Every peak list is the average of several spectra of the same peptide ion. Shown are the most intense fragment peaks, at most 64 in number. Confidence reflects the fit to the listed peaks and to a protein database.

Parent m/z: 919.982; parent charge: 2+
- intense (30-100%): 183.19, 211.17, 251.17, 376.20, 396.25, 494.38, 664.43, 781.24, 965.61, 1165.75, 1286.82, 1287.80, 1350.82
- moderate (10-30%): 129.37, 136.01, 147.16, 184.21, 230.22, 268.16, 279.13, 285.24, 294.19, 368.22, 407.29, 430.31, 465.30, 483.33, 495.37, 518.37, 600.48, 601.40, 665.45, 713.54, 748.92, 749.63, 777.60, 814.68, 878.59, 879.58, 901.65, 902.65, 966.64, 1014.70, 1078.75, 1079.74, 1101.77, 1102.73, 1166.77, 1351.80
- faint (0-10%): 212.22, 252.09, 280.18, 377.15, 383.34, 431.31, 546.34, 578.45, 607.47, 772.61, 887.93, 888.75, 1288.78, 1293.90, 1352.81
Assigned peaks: {"147.16": "y1", "294.19": "y2", "407.29": "y3", "494.38": "y4", "607.47": "y5", "664.43": "y6", "777.60": "y7", "878.59": "y8", "965.61": "y9", "483.33": "y9++", "1078.75": "y10", "1165.75": "y11", "1293.90": "y12", "1350.82": "y13", "781.24": "y15++", "279.13": "b2", "376.20": "b3", "546.34": "b5", "251.17": "a2", "518.37": "a5", "136.01": "imm(Y)", "377.15": "b3 isotope", "495.37": "y4 isotope", "665.45": "y6 isotope", "879.58": "y8 isotope", "966.64": "y9 isotope", "1079.74": "y10 isotope", "1166.77": "y11 isotope", "1351.80": "y13 isotope"}
Hits:
- DYPIGQSLSTLGLSLM[+15.9949]K, 99%
Modifications: oxidation on M16; Molecular formula: C81H135N19O27S; Monoisotopic mass: 1837.9496 Da; Residues the ladder does not order: D1-Y2

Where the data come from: The analysed material came from Zea mays. Fragmentation method: HCD. MS2 resolution: low (0.5 m/z tolerance).